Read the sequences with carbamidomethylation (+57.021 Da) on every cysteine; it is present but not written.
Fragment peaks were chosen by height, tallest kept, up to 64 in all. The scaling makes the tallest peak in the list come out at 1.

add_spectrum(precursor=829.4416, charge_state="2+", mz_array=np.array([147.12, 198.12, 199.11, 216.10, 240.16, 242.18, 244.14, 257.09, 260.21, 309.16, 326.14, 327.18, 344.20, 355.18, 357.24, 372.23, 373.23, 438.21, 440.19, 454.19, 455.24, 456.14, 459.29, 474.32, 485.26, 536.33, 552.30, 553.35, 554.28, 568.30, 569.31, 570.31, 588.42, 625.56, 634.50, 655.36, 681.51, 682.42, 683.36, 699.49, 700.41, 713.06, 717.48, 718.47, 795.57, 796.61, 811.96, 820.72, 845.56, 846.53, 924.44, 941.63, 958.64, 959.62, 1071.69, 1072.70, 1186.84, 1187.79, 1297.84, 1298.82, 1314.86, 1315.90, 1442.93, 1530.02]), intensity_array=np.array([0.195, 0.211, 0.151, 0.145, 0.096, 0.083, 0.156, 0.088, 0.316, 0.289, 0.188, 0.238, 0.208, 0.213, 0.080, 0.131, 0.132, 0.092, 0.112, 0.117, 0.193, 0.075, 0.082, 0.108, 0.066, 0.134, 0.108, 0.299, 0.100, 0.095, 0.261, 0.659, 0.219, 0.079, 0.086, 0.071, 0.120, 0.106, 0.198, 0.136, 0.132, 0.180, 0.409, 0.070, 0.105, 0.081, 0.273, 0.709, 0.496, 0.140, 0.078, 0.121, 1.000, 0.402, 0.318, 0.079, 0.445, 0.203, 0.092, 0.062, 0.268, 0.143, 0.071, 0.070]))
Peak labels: 147.12: y(1) +K | 260.21: y(2) +L | 373.23: y(3) +I | 474.32: y(4) +T | 588.42: y(5) +N | 717.48: y(6) +E | 845.56: y(7) +Q | 958.64: y(8) +L | 1071.69: y(9) +I | 536.33: y(9)^2+ | 1186.84: y(10) +D | 1314.86: y(11) +Q | 1442.93: y(12) +Q | 1530.02: y(13) +S | 216.10: b(2) +QS | 344.20: b(3) +Q | 242.18: y(2)-H2O | 699.49: y(6)-H2O | 1297.84: y(11)-NH3 | 713.06: y(12)-H2O^2+ | 198.12: b(2)-H2O | 326.14: b(3)-H2O | 327.18: b(3)-NH3 | 454.19: b(4)-H2O | 455.24: b(4)-NH3 | 569.31: b(5)-H2O | 570.31: b(5)-NH3 | 683.36: b(6)-NH3 | 924.44: b(8)-NH3 | 941.63: y(8)-NH3 or b(8) | 820.72: p-H2O^2+ | 456.14: b(4)-NH3 isotope | 718.47: y(6) isotope | 846.53: y(7) isotope | 959.62: y(8) isotope | 1072.70: y(9) isotope | 1187.79: y(10) isotope | 1298.82: y(11)-NH3 isotope | 1315.90: y(11) isotope
First choice: QSQQDILQENTILK
Confidence: 0.99
Mods: none; Monoisotopic mass: 1656.8683 Da; Mass error: +0.2 ppm; Explained intensity: 74%; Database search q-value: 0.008; Neutral mass: 1656.869 Da; Cleavage: one end was not made by the enzyme; Order taken from the database: none

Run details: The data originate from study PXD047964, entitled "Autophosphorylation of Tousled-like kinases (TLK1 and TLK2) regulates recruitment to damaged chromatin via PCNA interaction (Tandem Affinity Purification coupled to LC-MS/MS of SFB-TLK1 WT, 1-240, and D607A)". This sample is of Homo sapiens origin. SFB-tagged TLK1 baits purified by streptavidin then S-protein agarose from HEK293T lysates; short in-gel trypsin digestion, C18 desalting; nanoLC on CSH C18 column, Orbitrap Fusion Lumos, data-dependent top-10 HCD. Peptides were produced with trypsin as the protease. The data come from Orbitrap Fusion Lumos. Fragments were measured at unit resolution, so match them within 0.5 m/z.